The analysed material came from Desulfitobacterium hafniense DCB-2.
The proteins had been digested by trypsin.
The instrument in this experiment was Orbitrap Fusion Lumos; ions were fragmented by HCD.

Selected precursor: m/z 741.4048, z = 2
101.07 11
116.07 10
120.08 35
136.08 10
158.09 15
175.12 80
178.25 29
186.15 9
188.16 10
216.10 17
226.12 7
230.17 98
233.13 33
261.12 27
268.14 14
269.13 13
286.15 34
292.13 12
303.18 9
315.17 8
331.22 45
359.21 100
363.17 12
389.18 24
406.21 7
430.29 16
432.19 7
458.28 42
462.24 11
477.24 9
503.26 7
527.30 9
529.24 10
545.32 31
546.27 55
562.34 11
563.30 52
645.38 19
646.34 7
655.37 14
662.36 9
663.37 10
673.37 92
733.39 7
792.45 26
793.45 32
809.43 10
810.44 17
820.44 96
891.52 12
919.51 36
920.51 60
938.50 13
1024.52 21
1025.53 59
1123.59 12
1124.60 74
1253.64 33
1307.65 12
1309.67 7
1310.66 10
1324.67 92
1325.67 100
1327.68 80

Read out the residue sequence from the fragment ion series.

Neutral precursor mass: 1480.795 Da, from m/z 741.4048 at charge 2+.

The y series goes from the C-terminus, and its starting value is water plus a proton (19.018):
y1 175.12: +156.10 = R
y2 303.18: +128.06 = Q
y4 563.30: +260.12 = perhaps L/I + M(+15.99), or P + Y (order unknown)
y5 662.36: +99.06 = V
y6 809.43: +147.07 = F
y8 1024.52: +215.09 = perhaps N + T, or Q + S (order unknown)
y9 1123.59: +99.07 = V
Last y ion to whole peptide (MH+): 358.21 = E with the terminal +229.16

b-ion ladder, read starting at the N-terminus, from a single proton (1.007):
b1 359.21: +358.20 = E with the terminal +229.16
b2 458.28: +99.07 = V
b3 545.32: +87.04 = S
b4 673.37: +128.05 = Q
b5 820.44: +147.07 = F
b6 919.51: +99.07 = V

From these steps alone: (+229.16)-EVSQFV{260.12}QR.

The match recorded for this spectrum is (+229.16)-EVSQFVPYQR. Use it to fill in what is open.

PY weighs 260.116, for the gap of 260.12.
Whole peptide: calculated 1480.788 Da, measured 1480.795.

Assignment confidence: 0.99
Peak annotations:
- 101.07: immonium Q
- 120.08: immonium F
- 136.08: immonium Y
- 158.09: y1-NH3
- 175.12: y1
- 216.10: int(SQ)
- 230.17: tag ion
- 233.13: int(PY-CO)
- 261.12: int(PY)
- 286.15: y2-NH3
- 292.13: int(YQ)
- 303.18: y2
- 315.17: int(VSQ)
- 331.22: a1
- 359.21: b1
- 363.17: int(SQF)
- 389.18: int(PYQ)
- 430.29: a2
- 458.28: b2
- 462.24: int(VSQF)
- 527.30: b3-H2O
- 545.32: b3
- 546.27: y4-NH3
- 563.30: y4
- 645.38: a4
- 655.37: b4-H2O
- 662.36: y5
- 673.37: b4
- 792.45: a5
- 809.43: y6
- 820.44: b5
- 891.52: a6
- 919.51: b6
- 1024.52: y8
- 1123.59: y9